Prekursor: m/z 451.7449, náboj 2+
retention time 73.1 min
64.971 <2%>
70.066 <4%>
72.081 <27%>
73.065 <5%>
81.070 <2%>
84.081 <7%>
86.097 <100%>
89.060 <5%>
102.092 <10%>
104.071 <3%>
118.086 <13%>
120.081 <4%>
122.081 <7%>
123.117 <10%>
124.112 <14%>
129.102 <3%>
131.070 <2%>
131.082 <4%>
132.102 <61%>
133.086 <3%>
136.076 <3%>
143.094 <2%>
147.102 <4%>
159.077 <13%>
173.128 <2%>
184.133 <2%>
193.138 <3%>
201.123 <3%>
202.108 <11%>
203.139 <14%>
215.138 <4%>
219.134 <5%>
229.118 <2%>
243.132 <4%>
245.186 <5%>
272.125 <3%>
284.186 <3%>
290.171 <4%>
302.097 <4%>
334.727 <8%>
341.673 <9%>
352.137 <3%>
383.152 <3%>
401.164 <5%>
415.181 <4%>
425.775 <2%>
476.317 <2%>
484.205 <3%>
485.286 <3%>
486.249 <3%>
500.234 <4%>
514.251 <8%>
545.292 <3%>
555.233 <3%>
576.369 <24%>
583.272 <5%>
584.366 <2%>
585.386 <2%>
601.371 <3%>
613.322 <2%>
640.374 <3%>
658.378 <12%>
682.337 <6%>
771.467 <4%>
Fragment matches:
y1 +L	132.102
y2 +A	203.139
y3 +S	290.171
b2 +IE	243.132
b4 +GD	415.181
b5 +V	514.251
b6 +V	613.322
b7-H2O	682.337
a2	215.138
internal SA-CO	131.082
internal SA	159.077
internal GDV	272.125
internal EGD	302.097
internal EGDV	401.164
V immonium	72.081
L/I immonium	86.097
Shortlist:
1. IEGDVVSAL: 95%
2. AVDDIVSAL: 5%
The fragments do not clearly separate these candidates.
Mods: none
Chemical formula: C39H67N9O15
Calculated mass: 901.4757 Da
Mass error: -0.5 ppm
Intensity explained: 52%
Bonds covered: 6 of 8
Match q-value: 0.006
Stretches of unproven order: I1-E2, G3-D4

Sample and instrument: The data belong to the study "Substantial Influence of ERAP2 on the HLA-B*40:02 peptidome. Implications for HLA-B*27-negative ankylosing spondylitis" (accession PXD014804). The sample under study is from Homo sapiens. The sample: strain: HMy2.C1R transfected with HLA-B*40:02; material: B lymphoblastoid cells; extract: HLA class I-bound peptides (W6/32 immunoaffinity, acid elution). No digest: the peptides were measured without adding a protease. Acquisition: HCD on Q Exactive.